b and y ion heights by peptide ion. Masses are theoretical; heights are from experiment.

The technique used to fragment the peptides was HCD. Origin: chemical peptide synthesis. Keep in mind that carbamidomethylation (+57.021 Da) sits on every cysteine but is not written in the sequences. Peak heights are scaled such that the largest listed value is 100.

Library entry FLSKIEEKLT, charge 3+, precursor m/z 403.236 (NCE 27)
mass:474.27, y:100, ann:y8^2
mass:530.82, y:64, ann:y9^2
mass:732.41, y:32, ann:y6
mass:619.33, y:19, ann:y5
mass:430.76, y:17, ann:y7^2
mass:120.07, y:9, ann:y1
mass:261.16, y:9, ann:b2
mass:490.29, y:9, ann:y4
mass:361.24, y:5, ann:y3
mass:860.51, y:4, ann:y7
mass:947.54, y:3, ann:y8

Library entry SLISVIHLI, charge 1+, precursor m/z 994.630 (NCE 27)
mass:863.53, y:100, ann:b8
mass:750.45, y:89, ann:b7
mass:382.24, y:82, ann:y3
mass:495.33, y:31, ann:y4
mass:613.39, y:21, ann:b6
mass:500.31, y:18, ann:b5

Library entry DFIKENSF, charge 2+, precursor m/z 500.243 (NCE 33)
mass:166.09, y:100, ann:y1
mass:737.38, y:48, ann:y6
mass:263.10, y:33, ann:b2
mass:624.30, y:28, ann:y5
mass:253.12, y:23, ann:y2
mass:747.37, y:12, ann:b6
mass:834.40, y:11, ann:b7
mass:633.32, y:8, ann:b5

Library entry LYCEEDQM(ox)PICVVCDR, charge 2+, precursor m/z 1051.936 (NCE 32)
mass:1018.48, y:100, ann:y8
mass:808.34, y:35, ann:y6
mass:450.18, y:33, ann:y3
mass:549.24, y:30, ann:y4
mass:648.31, y:15, ann:y5
mass:175.12, y:14, ann:y1
mass:437.19, y:12, ann:b3
mass:1165.52, y:12, ann:y9
mass:277.15, y:8, ann:b2
mass:290.15, y:7, ann:y2
mass:1408.60, y:6, ann:y11
mass:566.23, y:4, ann:b4
mass:938.36, y:4, ann:b7
mass:1085.39, y:4, ann:b8
mass:1293.57, y:4, ann:y10
mass:1537.64, y:4, ann:y12
mass:695.27, y:3, ann:b5
mass:1666.69, y:2, ann:y13
mass:509.74, y:1, ann:y8^2
mass:1295.53, y:1, ann:b10

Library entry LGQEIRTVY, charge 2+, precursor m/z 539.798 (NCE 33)
mass:965.51, y:100, ann:y8
mass:780.43, y:76, ann:y6
mass:182.08, y:63, ann:y1
mass:651.38, y:50, ann:y5
mass:538.30, y:30, ann:y4
mass:908.48, y:26, ann:y7
mass:798.45, y:20, ann:b7
mass:171.11, y:17, ann:b2
mass:897.52, y:17, ann:b8
mass:299.17, y:13, ann:b3
mass:428.21, y:8, ann:b4
mass:399.73, y:7, ann:b7^2
mass:697.40, y:7, ann:b6
mass:349.20, y:5, ann:b6^2
mass:390.72, y:5, ann:y6^2
mass:281.15, y:3, ann:y2
mass:454.75, y:2, ann:y7^2
mass:449.26, y:1, ann:b8^2

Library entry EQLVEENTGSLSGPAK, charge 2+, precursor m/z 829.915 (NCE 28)
mass:1189.57, y:100, ann:y12
mass:258.11, y:56, ann:b2
mass:1288.64, y:51, ann:y13
mass:1060.53, y:45, ann:y11
mass:371.19, y:44, ann:b3
mass:931.48, y:34, ann:y10
mass:716.39, y:27, ann:y8
mass:459.26, y:25, ann:y5
mass:1401.72, y:22, ann:y14
mass:817.44, y:21, ann:y9
mass:372.22, y:20, ann:y4
mass:315.20, y:12, ann:y3
mass:470.26, y:9, ann:b4
mass:659.37, y:9, ann:y7
mass:572.34, y:7, ann:y6
mass:147.11, y:4, ann:y1